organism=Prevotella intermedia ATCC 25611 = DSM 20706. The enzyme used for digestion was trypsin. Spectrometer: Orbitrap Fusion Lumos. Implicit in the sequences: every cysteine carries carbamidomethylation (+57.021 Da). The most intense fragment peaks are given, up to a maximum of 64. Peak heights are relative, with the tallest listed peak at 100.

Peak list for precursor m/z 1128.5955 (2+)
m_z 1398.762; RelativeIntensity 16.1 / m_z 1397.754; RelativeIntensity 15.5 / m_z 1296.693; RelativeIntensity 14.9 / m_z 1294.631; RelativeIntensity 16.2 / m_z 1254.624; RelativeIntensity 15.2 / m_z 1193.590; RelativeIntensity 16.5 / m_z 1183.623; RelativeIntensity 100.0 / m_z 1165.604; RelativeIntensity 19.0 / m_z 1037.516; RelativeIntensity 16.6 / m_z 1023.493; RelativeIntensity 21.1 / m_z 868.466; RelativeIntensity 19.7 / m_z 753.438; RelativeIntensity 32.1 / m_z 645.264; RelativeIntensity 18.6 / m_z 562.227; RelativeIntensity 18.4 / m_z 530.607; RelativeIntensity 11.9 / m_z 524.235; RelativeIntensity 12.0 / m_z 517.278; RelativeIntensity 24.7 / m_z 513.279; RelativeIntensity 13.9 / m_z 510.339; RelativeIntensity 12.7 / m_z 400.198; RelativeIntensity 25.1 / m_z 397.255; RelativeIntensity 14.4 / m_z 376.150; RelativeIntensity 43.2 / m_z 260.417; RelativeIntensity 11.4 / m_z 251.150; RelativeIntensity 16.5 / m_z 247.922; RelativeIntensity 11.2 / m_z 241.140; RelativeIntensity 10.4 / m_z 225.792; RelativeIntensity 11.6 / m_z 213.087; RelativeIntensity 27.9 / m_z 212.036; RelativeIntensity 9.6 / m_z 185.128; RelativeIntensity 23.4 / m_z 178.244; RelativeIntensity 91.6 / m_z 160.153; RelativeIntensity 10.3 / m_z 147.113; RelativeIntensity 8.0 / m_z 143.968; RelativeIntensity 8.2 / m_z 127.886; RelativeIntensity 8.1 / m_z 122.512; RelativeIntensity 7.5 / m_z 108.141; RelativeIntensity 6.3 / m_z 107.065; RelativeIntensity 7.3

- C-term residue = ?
  K, lysine.

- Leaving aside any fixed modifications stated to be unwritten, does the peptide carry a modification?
  Yes, namely deamidation on N13.

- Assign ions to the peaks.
  147.113 = y1, 397.255 = y3, 510.339 = y4, 753.438 = y6, 868.466 = y7, 1183.623 = y10, 1397.754 = y12, 185.128 = b2, 376.150 = internal PDY, 562.227 = internal PDYW, 1398.762 = y12 M+1

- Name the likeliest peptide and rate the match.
  LALPDYWTLPFAN(+0.98)GWLHLK (confident, 99%)

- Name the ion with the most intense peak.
  It is y10 at m/z 1183.623: the last 10 residues (PFANGWLHLK), charge 1+.

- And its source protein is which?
  Capsule assembly Wzi family protein (CTM53_02080, A0AAJ3VDK2), residues 161 to 179 (shared; other genes: 10).